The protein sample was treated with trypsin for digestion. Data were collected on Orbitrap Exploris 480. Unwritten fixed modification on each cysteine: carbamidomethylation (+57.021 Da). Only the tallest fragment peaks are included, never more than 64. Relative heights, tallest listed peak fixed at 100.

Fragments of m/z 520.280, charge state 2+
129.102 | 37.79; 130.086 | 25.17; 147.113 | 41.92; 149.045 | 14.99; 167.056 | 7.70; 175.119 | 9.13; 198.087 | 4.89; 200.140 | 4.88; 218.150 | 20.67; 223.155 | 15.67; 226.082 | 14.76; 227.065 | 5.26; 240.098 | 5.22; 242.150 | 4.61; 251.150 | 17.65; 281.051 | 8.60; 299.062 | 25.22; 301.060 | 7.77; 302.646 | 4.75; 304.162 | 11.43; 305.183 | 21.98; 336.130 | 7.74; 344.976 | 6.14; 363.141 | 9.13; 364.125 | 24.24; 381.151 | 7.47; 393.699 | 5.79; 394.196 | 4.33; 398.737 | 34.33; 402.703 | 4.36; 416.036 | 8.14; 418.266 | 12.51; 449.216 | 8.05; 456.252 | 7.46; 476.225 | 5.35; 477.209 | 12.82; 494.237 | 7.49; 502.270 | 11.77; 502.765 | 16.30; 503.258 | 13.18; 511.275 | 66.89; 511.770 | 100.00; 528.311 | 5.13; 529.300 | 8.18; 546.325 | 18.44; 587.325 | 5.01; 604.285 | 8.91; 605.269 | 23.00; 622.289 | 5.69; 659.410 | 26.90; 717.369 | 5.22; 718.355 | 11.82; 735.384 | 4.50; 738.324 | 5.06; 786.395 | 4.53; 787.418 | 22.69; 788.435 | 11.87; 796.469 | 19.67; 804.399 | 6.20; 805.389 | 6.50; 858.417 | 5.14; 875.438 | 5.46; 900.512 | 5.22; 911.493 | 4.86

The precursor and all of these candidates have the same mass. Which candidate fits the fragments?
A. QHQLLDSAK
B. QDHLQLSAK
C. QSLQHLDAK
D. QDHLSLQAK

B
Matching b and y ions: 6 for A, 14 for B, 4 for C and 10 for D.

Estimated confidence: 99%
Fragment assignments: y1 = 147.113 | y2 = 218.150 | y3 = 305.183 | y4 = 418.266 | y5 = 546.325 | y6 = 659.410 | y7 = 796.469 | y7(2+) = 398.737 | y8 = 911.493 | y8(2+) = 456.252 | b3 = 381.151 | b4 = 494.237 | b5 = 622.289 | b6 = 735.384 | y1-18 = 129.102 | y1-17 = 130.086 | y2-18 = 200.140 | y5-18 = 528.311 | y5-17 = 529.300 | b2-18 = 226.082 | b2-17 = 227.065 | b3-18 = 363.141 | b3-17 = 364.125 | b4-18 = 476.225 | b4-17 = 477.209 | b5-18 = 604.285 | b5-17 = 605.269 | b5-18(2+) = 302.646 | b6-18 = 717.369 | b6-17 = 718.355 | b7-18 = 804.399 | b7-17 = 805.389 | b7-18(2+) = 402.703 | b8-18 = 875.438 | precursor-18(2+) = 511.275 | precursor-17(2+) = 511.770 | internal HL-28 = 223.155 | internal LQ = 242.150 | internal HL = 251.150